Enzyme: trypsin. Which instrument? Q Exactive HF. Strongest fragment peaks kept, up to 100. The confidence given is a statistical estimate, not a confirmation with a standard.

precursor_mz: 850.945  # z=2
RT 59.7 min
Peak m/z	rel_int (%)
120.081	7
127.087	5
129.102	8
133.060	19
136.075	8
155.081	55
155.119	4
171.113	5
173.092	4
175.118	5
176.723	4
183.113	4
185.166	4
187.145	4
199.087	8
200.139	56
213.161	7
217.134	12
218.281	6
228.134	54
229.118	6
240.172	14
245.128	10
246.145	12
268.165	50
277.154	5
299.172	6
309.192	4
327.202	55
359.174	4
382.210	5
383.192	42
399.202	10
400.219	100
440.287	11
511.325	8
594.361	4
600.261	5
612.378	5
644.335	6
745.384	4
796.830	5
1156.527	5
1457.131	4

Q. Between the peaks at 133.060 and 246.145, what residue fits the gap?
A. The observed gap, 113.085, agrees with the residue mass of leucine or isoleucine (L/I), 113.084.

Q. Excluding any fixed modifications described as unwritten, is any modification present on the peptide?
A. No, none to report.

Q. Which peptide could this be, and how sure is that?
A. NIVIATGSEATPFPGLN
Conf.: 0.99

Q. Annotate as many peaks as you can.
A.
120.081  Imm-F
127.087  PG-28 internal
133.060  y1
155.081  PG internal
171.113  GL internal
173.092  AT internal
185.166  IV-28 internal
200.139  a2
213.161  IV internal
217.134  PF-28 internal
228.134  b2
229.118  y2-17
245.128  PF internal
246.145  y2
268.165  PGL internal
309.192  b3-18
327.202  b3
382.210  y4-18
383.192  y4-17
399.202  PFPG internal
400.219  y4
440.287  b4
511.325  b5
594.361  b6-18
612.378  b6
644.335  y6
745.384  y7

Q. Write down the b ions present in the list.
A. b2, b3, b4, b5 and b6.

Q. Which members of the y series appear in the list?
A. y1, y2, y4, y6 and y7.

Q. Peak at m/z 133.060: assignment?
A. Peak at m/z 133.060, assigned y1: the last residue (N), charge 1+.

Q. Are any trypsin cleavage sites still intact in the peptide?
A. Count: 0.